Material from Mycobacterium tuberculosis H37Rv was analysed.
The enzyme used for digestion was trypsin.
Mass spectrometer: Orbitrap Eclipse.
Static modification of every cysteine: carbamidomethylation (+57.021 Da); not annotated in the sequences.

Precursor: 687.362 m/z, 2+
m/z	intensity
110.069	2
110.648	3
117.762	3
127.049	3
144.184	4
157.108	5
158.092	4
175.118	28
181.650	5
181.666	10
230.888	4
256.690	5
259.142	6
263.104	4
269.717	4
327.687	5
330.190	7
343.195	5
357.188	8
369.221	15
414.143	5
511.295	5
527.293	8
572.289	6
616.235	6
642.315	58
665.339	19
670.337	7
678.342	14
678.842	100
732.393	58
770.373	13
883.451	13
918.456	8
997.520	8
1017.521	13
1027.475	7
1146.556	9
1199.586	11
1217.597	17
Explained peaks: 157.108 (y1-H2O), 158.092 (y1-NH3), 175.118 (y1), 259.142 (y2-NH3), 357.188 (b3), 527.293 (b5), 642.315 (b6), 678.342 (parent-H2O^2+), 678.842 (parent-NH3^2+), 732.393 (y6), 770.373 (b7), 883.451 (b8), 918.456 (y8), 997.520 (b9), 1017.521 (y9), 1146.556 (y10), 1199.586 (b11), 1217.597 (y11)
Best hit: RAEVADQINTTR - 0.99
PTMs: none; Intensity explained: 74%; Cleavages seen: 10 of 11; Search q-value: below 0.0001; Taxon: Mycobacterium tuberculosis; Precursor neutral mass: 1372.709 Da